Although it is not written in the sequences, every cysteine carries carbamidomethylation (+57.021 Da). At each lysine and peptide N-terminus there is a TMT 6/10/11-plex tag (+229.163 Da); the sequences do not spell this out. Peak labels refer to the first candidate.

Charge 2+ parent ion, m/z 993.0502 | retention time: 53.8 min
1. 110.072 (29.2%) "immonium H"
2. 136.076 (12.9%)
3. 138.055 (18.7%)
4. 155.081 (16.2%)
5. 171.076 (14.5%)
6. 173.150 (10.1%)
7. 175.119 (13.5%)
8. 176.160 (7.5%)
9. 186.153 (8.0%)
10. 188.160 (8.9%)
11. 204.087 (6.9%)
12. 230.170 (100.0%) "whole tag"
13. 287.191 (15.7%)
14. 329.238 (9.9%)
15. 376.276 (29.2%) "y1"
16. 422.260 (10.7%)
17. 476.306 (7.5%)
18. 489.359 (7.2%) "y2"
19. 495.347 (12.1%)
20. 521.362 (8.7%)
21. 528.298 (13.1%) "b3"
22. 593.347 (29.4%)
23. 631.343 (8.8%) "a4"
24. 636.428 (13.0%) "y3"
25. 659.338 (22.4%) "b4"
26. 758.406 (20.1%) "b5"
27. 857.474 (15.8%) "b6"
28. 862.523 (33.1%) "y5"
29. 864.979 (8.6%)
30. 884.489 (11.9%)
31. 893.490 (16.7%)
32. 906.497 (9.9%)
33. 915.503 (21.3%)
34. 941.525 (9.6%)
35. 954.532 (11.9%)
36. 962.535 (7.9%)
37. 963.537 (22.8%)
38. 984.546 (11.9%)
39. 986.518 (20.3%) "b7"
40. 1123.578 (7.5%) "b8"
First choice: PNSMVVEHPEFLK
Chance of being right: 99%
Elemental formula: C85[13C]8H147N19[15N]2O24S
Precursor mass error: +0.0 ppm
Source protein: Gelsolin (GSN, P06396)
Neutral mass: 1984.086 Da

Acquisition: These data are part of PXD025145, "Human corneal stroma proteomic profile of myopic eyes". The sample originates from Homo sapiens. Recorded for this sample: run type: fraction series; material: corneal stroma tissue (surgical lenticule); clinical group: myopia; tmt channels: low myopia (3 pools) and high myopia (3 pools); fraction: fraction 8. Peptides were produced with trypsin as the protease. Instrument: Q Exactive, HCD.